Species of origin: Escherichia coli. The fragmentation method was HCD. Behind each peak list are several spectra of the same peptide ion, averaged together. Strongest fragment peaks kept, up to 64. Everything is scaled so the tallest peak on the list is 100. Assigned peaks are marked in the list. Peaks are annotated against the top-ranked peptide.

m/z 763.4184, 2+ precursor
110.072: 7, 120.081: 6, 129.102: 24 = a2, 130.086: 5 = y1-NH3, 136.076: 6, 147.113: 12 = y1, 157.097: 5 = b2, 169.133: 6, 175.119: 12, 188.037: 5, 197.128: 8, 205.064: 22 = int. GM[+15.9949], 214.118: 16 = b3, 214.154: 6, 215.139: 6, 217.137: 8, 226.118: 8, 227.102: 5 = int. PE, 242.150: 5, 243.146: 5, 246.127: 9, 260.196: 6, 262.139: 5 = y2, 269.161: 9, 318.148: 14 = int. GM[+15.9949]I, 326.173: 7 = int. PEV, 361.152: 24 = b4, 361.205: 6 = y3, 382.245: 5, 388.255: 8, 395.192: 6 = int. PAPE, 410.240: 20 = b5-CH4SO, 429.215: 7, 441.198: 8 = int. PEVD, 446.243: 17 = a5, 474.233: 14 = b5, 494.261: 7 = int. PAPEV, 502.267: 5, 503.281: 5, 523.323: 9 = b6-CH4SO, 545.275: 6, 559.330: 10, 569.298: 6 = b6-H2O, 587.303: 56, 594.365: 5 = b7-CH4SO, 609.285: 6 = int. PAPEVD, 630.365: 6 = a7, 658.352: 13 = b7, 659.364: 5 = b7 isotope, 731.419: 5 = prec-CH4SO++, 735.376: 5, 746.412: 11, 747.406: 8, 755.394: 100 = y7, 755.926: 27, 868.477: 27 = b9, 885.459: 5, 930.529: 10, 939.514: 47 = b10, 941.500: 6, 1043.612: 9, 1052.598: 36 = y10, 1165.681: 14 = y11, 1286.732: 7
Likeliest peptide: GVGM[+15.9949]IIALPAPEVDK, 0.99
PTMs: oxidation on M4 | Calculated mass: 1524.8222 Da | Share of listed intensity explained: 62% | Cleavages seen: 11 of 14 | Protein: Phosphoribosylformylglycinamidine cyclo-ligase (purM, P08178) | Position in protein: 301-315